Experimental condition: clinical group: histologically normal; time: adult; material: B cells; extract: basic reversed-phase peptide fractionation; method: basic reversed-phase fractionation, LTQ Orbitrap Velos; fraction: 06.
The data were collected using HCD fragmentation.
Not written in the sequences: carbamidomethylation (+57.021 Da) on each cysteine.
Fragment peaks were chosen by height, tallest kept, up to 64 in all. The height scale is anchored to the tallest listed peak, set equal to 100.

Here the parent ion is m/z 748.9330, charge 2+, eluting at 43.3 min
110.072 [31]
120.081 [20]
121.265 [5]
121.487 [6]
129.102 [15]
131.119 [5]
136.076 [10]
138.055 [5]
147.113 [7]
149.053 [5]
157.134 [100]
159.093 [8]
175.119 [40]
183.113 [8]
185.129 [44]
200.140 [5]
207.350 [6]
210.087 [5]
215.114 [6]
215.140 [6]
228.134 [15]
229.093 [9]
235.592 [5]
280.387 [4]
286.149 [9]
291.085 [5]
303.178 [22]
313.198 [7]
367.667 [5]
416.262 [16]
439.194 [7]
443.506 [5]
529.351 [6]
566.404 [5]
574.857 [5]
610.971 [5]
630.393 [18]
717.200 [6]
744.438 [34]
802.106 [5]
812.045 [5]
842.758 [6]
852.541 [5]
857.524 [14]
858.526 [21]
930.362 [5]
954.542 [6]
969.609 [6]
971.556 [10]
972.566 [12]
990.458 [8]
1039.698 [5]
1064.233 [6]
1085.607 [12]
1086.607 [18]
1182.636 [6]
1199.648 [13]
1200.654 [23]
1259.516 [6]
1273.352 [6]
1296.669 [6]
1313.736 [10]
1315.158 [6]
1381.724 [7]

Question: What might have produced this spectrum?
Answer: AILNNNLNTLIQR, near certain

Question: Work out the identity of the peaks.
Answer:
- 157.134: a2
- 175.119: y1
- 185.129: b2
- 200.140: int(LN-28)
- 215.140: int(TL)
- 228.134: int(LN)
- 229.093: int(NN)
- 286.149: y2-17
- 303.178: y2
- 416.262: y3
- 529.351: y4
- 630.393: y5
- 744.438: y6
- 857.524: y7
- 954.542: y8-17
- 971.556: y8
- 1085.607: y9
- 1199.648: y10

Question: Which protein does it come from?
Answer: HLA class II histocompatibility antigen, DP alpha 1 chain (HLA-DPA1, P20036), residues 95 to 107.

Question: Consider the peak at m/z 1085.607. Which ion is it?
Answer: What appears at m/z 1085.607 is y9, namely the last 9 residues (NNLNTLIQR), charge 1+.